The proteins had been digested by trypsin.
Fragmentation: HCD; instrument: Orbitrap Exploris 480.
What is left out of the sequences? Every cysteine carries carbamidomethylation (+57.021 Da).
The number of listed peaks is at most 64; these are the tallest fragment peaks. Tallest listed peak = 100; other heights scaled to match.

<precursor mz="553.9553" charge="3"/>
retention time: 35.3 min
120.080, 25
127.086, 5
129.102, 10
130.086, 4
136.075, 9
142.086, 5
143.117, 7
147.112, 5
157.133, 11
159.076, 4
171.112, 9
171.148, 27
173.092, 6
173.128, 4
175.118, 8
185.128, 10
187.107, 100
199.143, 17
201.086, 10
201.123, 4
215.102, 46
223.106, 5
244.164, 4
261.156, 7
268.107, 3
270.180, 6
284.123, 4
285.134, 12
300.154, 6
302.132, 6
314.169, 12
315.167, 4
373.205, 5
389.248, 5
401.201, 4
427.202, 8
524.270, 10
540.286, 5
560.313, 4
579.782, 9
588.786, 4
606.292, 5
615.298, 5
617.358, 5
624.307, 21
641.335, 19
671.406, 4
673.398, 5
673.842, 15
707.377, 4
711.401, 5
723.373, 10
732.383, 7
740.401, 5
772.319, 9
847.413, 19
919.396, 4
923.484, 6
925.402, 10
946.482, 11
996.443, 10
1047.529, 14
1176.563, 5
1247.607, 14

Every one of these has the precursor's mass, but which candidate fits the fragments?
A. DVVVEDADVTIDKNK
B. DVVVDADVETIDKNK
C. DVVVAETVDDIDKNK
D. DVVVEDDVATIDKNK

Answer: C
Ion types: b and y; matched: 10 for A, 10 for B, 17 for C and 10 for D.

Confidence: secure
Labelled peaks: 187.107 (a(2)), 215.102 (b(2)), 171.148 (internal VV-CO), 624.307 (y(11)^2), 847.413 (y(7)), 199.143 (internal VV), 673.842 (y(12)^2), 1247.607 (y(11)), 1047.529 (y(9)), 314.169 (b(3)), 946.482 (y(8)), 129.102 (y(1)-H2O), 201.086 (internal AE), 524.270 (y(9)^2), 723.373 (y(13)^2), 171.112 (internal VA), 579.782 (y(10)-H2O^2), 143.117 (internal VA-CO), 261.156 (y(2)), 732.383 (y(6)), 302.132 (internal AET), 300.154 (internal VAE), 173.092 (internal AE-CO), 270.180 (internal VVA), 1176.563 (y(10)), 389.248 (y(3)), 617.358 (y(5)), 615.298 (y(11)-H2O^2), 147.112 (y(1)), 173.128 (internal TV-CO), 284.123 (internal AET-H2O), 130.086 (y(1)-NH3), 201.123 (internal TV), 588.786 (y(10)^2), 401.201 (internal VAET)